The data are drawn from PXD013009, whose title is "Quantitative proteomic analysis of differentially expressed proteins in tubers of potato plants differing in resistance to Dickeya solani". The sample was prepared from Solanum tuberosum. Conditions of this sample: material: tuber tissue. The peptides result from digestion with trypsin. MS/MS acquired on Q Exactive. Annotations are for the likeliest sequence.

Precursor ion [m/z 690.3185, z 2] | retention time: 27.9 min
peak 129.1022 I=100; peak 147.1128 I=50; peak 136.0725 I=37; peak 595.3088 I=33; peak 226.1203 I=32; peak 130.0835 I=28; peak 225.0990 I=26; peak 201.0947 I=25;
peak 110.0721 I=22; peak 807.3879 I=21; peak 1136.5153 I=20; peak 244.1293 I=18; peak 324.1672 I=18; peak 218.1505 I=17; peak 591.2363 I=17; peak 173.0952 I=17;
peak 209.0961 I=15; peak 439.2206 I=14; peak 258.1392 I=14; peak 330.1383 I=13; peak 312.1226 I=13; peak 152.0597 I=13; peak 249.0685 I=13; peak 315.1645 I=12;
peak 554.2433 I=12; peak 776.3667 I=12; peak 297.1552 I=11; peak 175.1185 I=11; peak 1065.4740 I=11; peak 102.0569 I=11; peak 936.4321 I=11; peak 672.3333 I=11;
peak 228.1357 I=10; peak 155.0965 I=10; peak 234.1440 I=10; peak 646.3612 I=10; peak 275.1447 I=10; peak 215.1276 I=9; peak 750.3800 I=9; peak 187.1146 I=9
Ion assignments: y1 +K (147.1128) | y3 +YE (439.2206) | y4 +D (554.2433) | y7 +GPV (807.3879) | y8 +E (936.4321) | y9 +E (1065.4740) | y10 +A (1136.5153) | b2 +DK (244.1293) | b3 +A (315.1645) | y1-H2O (129.1022) | b2-H2O (226.1203) | b3-H2O (297.1552)
Proposed peptide: DKAEEGPVDYEK
Conf.: high
Modified residues: none | Molecular formula: C59H90N14O24 | Share of listed intensity explained: 41% | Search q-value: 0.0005 | Order not fixed by the main ion series: D1-K2, G6-V8, Y10-E11